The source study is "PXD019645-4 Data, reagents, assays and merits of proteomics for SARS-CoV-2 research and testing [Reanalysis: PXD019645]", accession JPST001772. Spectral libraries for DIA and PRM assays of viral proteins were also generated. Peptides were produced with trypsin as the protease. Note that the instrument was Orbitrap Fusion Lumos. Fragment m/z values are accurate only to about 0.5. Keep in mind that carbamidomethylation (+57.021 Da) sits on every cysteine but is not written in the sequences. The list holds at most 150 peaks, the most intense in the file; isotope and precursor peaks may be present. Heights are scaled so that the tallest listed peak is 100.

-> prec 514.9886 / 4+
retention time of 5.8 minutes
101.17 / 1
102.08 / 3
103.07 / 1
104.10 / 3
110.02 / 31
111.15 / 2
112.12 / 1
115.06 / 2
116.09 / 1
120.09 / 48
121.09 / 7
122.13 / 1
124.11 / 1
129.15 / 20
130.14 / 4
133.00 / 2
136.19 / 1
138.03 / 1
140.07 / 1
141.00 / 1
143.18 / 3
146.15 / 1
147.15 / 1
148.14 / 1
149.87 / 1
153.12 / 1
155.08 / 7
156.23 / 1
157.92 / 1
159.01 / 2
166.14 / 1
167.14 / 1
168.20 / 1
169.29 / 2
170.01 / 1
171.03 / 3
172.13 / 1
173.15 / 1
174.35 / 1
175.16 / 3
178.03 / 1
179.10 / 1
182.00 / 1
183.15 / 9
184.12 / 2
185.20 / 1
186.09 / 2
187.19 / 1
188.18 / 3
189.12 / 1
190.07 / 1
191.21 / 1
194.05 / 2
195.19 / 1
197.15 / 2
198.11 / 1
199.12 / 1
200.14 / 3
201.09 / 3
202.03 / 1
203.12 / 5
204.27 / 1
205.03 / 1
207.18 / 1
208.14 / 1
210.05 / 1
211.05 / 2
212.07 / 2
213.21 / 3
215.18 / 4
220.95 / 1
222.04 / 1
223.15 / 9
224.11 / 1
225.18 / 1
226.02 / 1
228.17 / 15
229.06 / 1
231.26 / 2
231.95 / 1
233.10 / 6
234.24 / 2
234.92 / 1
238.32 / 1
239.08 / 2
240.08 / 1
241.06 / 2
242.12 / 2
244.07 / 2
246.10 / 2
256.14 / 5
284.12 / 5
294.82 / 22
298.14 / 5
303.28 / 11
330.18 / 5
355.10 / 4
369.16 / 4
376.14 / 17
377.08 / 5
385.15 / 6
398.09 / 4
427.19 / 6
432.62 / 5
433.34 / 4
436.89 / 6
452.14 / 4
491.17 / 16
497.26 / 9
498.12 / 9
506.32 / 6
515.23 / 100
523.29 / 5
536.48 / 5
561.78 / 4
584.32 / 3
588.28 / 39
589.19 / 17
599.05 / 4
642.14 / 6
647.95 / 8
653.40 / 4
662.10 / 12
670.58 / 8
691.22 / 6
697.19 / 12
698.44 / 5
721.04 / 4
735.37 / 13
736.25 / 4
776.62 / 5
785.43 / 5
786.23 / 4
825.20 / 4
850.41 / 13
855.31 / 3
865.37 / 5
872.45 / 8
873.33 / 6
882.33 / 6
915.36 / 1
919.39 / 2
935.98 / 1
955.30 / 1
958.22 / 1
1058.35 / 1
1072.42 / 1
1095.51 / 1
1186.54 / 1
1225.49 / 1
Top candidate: KVMEETGCHIHFPDSNR
How sure: 99%
Mods: only the fixed ones | Error: -0.1 ppm | Share of listed intensity explained: 39% | Bonds covered: 12 of 16 | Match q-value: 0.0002
Peak identities: y1 +R at 175.16, y3 +SN at 376.14, y4 +D at 491.17, y4++ at 246.10, y5 +P at 588.28, y5++ at 294.82, y6 +F at 735.37, y7 +H at 872.45, y7++ at 436.89, y9++ +HI at 561.78, y10++ +C at 642.14, y11++ +G at 670.58, y12++ +T at 721.04, y13++ +E at 785.43, y15++ +ME at 915.36, b2 +KV at 228.17, b11++ at 662.10, a2 at 200.14, immonium M at 104.10, immonium H at 110.02, immonium F at 120.09, y3 13C at 377.08, y5 13C at 589.19, y6 13C at 736.25